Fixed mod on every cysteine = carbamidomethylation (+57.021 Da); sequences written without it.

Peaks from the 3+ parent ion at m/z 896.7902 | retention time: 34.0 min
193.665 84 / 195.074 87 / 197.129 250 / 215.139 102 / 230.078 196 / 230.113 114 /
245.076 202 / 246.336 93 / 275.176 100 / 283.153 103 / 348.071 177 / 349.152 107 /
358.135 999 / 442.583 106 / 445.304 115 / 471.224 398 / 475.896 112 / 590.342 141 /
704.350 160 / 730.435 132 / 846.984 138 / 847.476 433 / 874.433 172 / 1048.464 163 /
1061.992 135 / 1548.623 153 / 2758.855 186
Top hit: DNQLLKPDEPGHHHHHHGTLLQK, probability 60%
Labelled peaks:
- 358.135: b3
- 471.224: b4
- 230.078: b2
- 874.433: y15-NH3 2+
- 275.176: y2

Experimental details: Experimental condition: organism: Bacillus sp. The proteins had been digested by trypsin.